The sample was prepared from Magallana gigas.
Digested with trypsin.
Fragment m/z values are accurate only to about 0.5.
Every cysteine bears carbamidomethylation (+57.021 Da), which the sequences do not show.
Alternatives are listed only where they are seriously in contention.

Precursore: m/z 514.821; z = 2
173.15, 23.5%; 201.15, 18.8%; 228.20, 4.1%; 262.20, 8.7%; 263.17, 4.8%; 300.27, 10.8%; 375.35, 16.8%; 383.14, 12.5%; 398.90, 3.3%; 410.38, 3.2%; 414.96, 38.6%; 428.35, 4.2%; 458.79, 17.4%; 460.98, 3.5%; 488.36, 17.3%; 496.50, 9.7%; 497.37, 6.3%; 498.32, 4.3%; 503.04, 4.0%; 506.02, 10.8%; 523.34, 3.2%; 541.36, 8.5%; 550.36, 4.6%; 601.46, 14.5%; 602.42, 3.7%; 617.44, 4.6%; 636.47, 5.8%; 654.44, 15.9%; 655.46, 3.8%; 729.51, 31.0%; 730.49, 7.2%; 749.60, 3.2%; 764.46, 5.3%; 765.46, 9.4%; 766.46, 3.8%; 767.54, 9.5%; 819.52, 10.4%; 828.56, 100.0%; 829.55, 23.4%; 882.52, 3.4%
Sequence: EVAIKIIDK
P(correct): 0.70
Other contenders: EVAKIIIDK, 0.20; EAVIKIIDK, 0.05
Observed mass: 1027.627 Da
Ion assignments (best match): 201.15 a2 | 262.20 y2 | 300.27 b3 | 375.35 y3 | 488.36 y4 | 506.02 parent-H2O 2+ | 523.34 b5-H2O | 541.36 b5 | 636.47 b6-H2O | 654.44 b6 | 655.46 b6 isotope | 729.51 y6 | 730.49 y6 isotope | 749.60 b7-H2O | 767.54 b7